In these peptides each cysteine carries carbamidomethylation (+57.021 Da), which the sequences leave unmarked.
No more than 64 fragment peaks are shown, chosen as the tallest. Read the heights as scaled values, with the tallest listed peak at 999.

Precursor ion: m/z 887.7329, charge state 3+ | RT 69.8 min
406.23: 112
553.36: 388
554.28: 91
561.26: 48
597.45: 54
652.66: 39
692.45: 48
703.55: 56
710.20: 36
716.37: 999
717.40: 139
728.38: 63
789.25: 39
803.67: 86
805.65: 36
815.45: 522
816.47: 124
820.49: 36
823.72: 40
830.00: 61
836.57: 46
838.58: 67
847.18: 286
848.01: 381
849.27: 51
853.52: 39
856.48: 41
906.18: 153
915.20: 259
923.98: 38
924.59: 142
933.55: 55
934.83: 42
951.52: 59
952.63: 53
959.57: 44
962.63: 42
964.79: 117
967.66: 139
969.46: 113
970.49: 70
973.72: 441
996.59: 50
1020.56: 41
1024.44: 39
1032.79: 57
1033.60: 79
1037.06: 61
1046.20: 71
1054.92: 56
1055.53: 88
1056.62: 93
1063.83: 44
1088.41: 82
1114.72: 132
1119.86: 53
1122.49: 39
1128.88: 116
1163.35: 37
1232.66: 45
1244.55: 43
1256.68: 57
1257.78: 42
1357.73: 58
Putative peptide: SSSTAYMQLSSLTSEDSAVYFCAR
Match probability: 99%
Elemental formula: C112H173N29O42S2; Calculated mass: 2660.1734 Da; Explained intensity: 66%
Fragment matches:
- 406.23: y3
- 553.36: y4
- 554.28: y4 M+1
- 597.45: b6
- 703.55: y12++
- 716.37: y5
- 717.40: y5 M+1
- 728.38: b7
- 803.67: y14++
- 815.45: y6
- 816.47: y6 M+1
- 847.18: y15++
- 856.48: b8
- 915.20: b18-H2O++
- 923.98: b18++
- 951.52: b9-H2O
- 967.66: y17++
- 969.46: b9
- 970.49: b9 M+1
- 973.72: b19++
- 1056.62: b10
- 1088.41: y9
- 1114.72: y19++
- 1128.88: b21++
- 1256.68: b12
- 1257.78: b12 M+1
- 1357.73: b13

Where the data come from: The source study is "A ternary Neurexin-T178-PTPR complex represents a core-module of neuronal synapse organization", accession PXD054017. Species listed for the study: Mus musculus and Rattus norvegicus. The sample: material: brain membrane fraction; treatment: affinity purification with anti-XKR6; method: Orbitrap Elite, CID top10. Protein digestion was performed with trypsin. The data were collected using CID fragmentation. Fragment m/z values are accurate only to about 0.5.